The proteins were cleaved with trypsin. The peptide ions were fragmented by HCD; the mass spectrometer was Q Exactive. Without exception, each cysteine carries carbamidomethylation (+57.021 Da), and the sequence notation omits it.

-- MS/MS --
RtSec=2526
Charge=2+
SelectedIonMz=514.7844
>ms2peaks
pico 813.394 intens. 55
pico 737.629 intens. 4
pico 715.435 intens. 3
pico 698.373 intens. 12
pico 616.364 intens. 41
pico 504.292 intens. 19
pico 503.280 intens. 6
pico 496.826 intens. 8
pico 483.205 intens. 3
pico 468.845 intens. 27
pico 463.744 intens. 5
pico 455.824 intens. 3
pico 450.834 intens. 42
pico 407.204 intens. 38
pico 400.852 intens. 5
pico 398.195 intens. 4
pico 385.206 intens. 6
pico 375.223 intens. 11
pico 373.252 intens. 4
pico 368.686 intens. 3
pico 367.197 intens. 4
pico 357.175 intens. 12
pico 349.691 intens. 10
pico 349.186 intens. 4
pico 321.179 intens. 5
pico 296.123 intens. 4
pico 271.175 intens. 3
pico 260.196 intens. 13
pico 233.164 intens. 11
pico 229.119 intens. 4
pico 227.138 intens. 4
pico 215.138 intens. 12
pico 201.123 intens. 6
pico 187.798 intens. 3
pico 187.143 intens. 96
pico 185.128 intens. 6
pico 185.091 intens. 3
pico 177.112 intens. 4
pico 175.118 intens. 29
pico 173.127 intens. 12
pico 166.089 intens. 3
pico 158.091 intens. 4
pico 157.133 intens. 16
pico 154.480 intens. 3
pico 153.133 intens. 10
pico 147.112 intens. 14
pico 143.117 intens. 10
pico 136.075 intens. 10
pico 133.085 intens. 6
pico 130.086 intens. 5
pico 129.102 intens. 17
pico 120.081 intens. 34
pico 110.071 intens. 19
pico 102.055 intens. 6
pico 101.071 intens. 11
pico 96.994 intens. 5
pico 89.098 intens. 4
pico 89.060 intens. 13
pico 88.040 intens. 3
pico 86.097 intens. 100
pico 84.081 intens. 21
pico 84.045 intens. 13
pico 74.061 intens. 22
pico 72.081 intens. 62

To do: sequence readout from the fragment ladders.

The neutral mass calculated from the precursor m/z 514.7844 and charge 2+ is 1027.554 Da.

y ions read from the C-terminal end; the starting point is water plus a proton (19.018):
y1 147.112: +128.094 = K
y2 260.196: +113.084 = L/I
y3 375.223: +115.027 = D
y4 503.280: +128.057 = Q
y5 616.364: +113.084 = L/I
y6 715.435: +99.071 = V
Last y -> MH+ (whole peptide): 313.13 = an open gap

Reading, N- to C-terminus: {313.13}VLQDLK (unresolved stretches are given as masses). I and L are not distinguished.

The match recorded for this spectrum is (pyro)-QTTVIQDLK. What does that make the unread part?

The gap of 313.13 is (pyro)-QTT, calculated 313.127.
Peptide mass: 1027.555 Da (calculated).

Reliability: 99%
Annotation:
m/z 72.081: Imm-V
m/z 74.061: Imm-T
m/z 84.045: a1
m/z 84.081: Imm-K-NH3
m/z 86.097: Imm-L/I
m/z 88.040: Imm-D
m/z 101.071: Imm-Q
m/z 129.102: y1-H2O
m/z 130.086: y1-NH3
m/z 147.112: y1
m/z 185.091: a2
m/z 260.196: y2
m/z 296.123: b3-H2O
m/z 357.175: internal IQD
m/z 375.223: y3
m/z 503.280: y4
m/z 616.364: y5
m/z 715.435: y6